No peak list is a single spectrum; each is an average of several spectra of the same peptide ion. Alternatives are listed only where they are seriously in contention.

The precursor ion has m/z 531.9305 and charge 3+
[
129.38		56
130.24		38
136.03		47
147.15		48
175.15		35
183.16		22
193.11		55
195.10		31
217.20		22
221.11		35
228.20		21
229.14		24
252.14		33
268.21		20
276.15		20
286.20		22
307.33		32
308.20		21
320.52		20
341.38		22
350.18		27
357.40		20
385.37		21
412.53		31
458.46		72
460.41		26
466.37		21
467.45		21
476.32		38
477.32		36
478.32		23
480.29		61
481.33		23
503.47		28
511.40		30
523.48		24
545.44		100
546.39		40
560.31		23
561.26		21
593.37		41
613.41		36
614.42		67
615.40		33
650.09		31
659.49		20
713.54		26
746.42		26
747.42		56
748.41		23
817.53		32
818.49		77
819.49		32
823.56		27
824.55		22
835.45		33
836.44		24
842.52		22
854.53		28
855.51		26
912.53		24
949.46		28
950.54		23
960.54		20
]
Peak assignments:
ion	m/z
y1	147.15
y5	545.44
y8	854.53
b2	252.14
b4	480.29
b5	593.37
b8	912.53
b4 13C	481.33
y5 13C	546.39
Leading candidate: HNNNLFDGHPSTLK
Match confidence: 0.99
Other possibilities: none found
Modifications: none | Chemical formula: C69H104N22O22 | Theoretical neutral mass: 1592.7696 Da | Residues the ladder does not order: H1-N2, D7-G8, P10-L13

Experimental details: Sampled organism(s): Zea mays. Fragmentation technique: HCD. MS2 resolution: low (0.5 m/z tolerance).